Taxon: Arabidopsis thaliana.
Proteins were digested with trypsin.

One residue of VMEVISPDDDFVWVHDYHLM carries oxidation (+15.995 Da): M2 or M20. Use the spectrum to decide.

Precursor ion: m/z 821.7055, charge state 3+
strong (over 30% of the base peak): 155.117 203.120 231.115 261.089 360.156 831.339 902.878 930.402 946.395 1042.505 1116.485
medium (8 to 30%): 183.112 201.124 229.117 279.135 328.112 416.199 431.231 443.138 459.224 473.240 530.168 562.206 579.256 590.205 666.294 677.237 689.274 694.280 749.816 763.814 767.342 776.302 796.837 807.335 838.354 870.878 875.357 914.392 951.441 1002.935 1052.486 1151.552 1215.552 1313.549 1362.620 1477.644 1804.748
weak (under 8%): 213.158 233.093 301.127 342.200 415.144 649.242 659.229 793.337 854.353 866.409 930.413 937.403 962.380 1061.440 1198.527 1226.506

It is on M20, making the peptide VMEVISPDDDFVWVHDYHLM[+15.9949]. ion(s): b(3)+ at 360.156, y(14)++ at 902.878 and y(8)+ at 1116.485 | fits: M20 | does not fit: M2.

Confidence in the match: 0.99
Ions assigned:
  183.112 internal-IS-H2O
  201.124 internal-IS
  203.120 a(2)+
  213.158 internal-VI
  229.117 internal-EV
  231.115 b(2)+
  233.093 internal-ME-CO
  261.089 internal-ME
  279.135 y(2)+
  301.127 internal-YH
  328.112 internal-PDD
  342.200 internal-EVI
  360.156 b(3)+
  415.144 internal-SPDD
  431.231 a(4)+
  443.138 internal-PDDD
  459.224 b(4)+
  473.240 internal-MEVI
  579.256 y(4)+
  590.205 internal-PDDDF
  689.274 internal-PDDDFV
  694.280 y(5)+
  767.342 y(6)-CH4SO+
  796.837 y(12)++
  831.339 y(6)+
  854.353 y(13)++
  866.409 y(7)-CH4SO+
  870.878 y(14)-CH4SO++
  902.878 y(14)++
  914.392 y(15)-CH4SO++
  930.413 y(7)+
  946.395 y(15)++
  1002.935 y(16)++
  1052.486 y(8)-CH4SO+
  1116.485 y(8)+
  1151.552 y(9)-CH4SO+
  1215.552 y(9)+
  1362.620 y(10)+
  1477.644 y(11)+
  1804.748 y(14)+